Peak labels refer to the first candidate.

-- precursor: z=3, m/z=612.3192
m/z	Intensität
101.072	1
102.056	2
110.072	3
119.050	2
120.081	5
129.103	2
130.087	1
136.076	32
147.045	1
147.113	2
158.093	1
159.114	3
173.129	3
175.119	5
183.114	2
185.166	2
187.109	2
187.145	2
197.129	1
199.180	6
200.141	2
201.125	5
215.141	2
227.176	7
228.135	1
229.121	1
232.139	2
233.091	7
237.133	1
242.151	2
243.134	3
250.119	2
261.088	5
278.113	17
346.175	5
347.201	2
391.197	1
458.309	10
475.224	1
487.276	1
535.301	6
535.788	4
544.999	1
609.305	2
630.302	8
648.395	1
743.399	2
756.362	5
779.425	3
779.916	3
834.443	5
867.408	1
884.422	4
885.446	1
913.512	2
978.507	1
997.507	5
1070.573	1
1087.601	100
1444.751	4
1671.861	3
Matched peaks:
ion	m/z
y(9)	1087.601
Y immonium	136.076
b(2)	278.113
y(4)	458.309
internal-PRFND	630.302
internal-IL	227.176
internal-IL-CO	199.180
y(9)-H2O++	535.301
F immonium	120.081
y(1)	175.119
b(2)-NH3	261.088
y(7)	834.443
y(9)-NH3++	535.788
y(12)	1444.751
y(13)++	779.425
internal-IE	243.134
y(14)	1671.861
internal-NI-CO	200.141
E immonium	102.056
a(2)	250.119
internal-IE-CO	215.141
y(2)	232.139
b(3)	391.197
y(1)-NH3	158.093
internal-NI	228.135
y(9)-NH3	1070.573
Candidate sequences:
#1 YNIELDPRFNDILGR [99%]
Theoretical neutral mass: 1833.9373 Da | Cleavages seen: 8 of 14 | Observed mass: 1833.936 Da

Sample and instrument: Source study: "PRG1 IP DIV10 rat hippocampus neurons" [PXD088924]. Sampled organism(s): Rattus norvegicus. Protease used: trypsin. MS instrument: Q Exactive HF-X. Fragment m/z values are singly charged equivalents where a charge could be assigned, and as recorded otherwise.